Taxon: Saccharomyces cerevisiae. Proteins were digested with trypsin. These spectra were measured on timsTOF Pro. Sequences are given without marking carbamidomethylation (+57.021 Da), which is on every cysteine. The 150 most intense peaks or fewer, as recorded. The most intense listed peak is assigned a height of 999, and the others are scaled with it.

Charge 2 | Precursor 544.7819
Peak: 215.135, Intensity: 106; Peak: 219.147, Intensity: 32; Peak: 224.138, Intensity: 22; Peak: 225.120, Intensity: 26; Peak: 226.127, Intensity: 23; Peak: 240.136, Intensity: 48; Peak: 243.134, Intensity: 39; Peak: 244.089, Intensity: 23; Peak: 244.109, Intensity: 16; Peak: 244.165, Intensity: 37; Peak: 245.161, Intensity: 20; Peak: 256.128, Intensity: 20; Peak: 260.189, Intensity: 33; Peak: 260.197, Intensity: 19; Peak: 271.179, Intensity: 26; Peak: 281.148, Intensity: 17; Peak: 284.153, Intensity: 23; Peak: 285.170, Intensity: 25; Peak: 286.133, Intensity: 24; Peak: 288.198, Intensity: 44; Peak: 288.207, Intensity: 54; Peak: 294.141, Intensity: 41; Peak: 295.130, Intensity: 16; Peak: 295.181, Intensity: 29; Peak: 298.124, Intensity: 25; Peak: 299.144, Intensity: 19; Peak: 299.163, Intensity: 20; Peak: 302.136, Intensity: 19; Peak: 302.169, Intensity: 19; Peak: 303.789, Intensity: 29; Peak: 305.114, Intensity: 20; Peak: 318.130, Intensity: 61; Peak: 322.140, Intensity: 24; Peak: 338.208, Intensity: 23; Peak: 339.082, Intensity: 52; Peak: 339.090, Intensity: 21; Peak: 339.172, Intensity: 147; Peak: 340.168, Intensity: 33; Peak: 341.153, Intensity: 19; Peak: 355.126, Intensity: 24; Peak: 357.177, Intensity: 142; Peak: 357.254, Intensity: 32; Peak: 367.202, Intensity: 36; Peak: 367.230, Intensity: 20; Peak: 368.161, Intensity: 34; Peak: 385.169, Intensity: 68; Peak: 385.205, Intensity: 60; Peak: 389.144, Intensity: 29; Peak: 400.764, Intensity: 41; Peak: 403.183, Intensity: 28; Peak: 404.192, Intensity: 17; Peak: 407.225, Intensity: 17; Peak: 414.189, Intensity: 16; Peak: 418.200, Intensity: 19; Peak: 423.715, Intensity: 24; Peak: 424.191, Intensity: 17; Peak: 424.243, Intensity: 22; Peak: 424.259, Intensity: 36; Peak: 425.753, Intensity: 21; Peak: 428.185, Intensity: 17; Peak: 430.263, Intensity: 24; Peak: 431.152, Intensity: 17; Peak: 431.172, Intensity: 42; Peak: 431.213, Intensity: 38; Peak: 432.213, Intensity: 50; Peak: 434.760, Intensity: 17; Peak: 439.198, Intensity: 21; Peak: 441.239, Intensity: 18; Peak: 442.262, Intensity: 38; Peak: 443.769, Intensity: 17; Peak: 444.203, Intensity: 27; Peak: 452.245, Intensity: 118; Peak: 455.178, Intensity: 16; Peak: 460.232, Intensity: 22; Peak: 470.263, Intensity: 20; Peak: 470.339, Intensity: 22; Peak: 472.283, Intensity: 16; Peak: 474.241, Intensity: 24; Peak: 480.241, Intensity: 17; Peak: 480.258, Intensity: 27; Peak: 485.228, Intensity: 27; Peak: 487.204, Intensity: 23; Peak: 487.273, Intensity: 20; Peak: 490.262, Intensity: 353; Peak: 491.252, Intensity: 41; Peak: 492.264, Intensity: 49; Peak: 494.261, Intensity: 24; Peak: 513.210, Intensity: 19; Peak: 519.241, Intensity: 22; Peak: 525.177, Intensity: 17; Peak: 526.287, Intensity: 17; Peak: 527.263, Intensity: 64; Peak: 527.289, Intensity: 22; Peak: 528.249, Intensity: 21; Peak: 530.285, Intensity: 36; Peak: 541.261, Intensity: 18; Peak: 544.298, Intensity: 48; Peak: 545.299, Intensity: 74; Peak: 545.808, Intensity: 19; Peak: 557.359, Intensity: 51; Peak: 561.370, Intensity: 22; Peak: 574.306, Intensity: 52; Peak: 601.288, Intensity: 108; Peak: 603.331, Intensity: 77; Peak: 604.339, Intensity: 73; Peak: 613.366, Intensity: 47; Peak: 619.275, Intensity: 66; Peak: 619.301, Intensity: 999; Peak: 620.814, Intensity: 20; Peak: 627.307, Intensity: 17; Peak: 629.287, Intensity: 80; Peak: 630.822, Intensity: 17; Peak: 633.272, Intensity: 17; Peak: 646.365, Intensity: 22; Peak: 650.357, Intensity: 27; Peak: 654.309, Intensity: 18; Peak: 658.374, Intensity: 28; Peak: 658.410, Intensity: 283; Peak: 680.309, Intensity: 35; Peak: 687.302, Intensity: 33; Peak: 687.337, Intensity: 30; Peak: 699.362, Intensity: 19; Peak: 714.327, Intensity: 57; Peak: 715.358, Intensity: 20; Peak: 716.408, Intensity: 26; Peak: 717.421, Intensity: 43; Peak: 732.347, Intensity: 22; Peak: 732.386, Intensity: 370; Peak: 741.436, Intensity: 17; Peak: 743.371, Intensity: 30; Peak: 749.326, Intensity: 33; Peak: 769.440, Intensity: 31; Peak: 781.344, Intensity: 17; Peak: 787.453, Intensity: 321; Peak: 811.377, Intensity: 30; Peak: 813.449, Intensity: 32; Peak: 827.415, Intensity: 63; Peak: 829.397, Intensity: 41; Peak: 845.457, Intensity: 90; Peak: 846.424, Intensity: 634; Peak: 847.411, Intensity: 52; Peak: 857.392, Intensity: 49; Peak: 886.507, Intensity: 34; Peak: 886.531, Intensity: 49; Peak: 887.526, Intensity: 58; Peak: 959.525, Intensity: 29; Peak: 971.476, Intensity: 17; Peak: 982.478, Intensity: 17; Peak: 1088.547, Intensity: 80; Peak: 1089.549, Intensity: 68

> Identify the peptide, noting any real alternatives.
ELNIESDLR
Posterior probability: 99%

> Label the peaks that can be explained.
215.135 [a2], 225.120 [b2-H2O], 243.134 [b2], 271.179 [y2-NH3], 288.207 [y2], 339.172 [b3-H2O], 357.177 [b3], 423.715 [y7(2+)], 442.262 [a4], 452.245 [b4-H2O], 470.263 [b4], 480.258 [y8(2+)], 490.262 [y4], 601.288 [y5-H2O], 619.301 [y5], 715.358 [y6-NH3], 732.386 [y6], 829.397 [y7-NH3], 846.424 [y7], 959.525 [y8]

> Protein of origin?
Probable ERAD-associated E3 ubiquitin-protein ligase ASI1 (ASI3, P53983), residues 466 to 474.

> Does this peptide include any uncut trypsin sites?
Zero.

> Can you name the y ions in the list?
y2, y4, y5, y6, y7 and y8.

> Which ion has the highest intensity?
m/z 619.301: y5, the last 5 residues (ESDLR), charge 1+.